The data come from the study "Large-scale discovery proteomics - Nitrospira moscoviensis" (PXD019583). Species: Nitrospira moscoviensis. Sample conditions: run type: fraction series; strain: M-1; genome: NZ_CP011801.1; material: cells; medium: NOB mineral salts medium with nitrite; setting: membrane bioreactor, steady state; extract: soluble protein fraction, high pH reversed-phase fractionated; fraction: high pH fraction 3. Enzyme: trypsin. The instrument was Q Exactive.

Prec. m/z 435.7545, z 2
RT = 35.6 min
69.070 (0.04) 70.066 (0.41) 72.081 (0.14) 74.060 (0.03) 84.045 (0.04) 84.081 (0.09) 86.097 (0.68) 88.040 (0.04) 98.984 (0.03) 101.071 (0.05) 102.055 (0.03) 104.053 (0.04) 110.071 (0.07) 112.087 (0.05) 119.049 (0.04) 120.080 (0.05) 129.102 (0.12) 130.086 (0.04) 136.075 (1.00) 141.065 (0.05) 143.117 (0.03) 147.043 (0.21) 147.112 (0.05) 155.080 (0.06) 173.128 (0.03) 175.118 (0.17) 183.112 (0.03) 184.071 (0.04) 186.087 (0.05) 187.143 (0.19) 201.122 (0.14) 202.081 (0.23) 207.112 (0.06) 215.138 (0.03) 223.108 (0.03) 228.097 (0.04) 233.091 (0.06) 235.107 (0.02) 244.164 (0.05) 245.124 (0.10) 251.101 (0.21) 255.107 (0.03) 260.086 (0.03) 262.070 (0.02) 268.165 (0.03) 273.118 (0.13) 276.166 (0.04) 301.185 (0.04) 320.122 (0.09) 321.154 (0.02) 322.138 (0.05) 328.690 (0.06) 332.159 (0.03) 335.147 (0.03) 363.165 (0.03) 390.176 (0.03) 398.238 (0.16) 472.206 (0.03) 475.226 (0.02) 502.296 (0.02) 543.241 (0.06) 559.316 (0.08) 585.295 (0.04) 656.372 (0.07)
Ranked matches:
- TIPGLVDR (confidence 95%)
PTMs: none | Molecular formula: C38H67N11O12 | Calculated monoisotopic mass: 869.4971 Da | Mass error: -3.0 ppm | Matched intensity: 35% | Cleavages seen: 4 of 7 | Protein match: (Glutamate-ammonia-ligase) adenylyltransferase, subunit B (glnEb, A0A0K2G9U0) | Protein positions: 452-459 | Neutral mass: 869.494 Da
Ions assigned:
P immonium 70.066
V immonium 72.081
a1 74.060
L/I immonium 86.097
D immonium 88.040
R-NH3 immonium 112.087
y1 175.118
a2 187.143
b2 215.138
internal-IPG 268.165
y2-NH3 273.118
y6++ 328.690
y4 502.296
y5 559.316
y6 656.372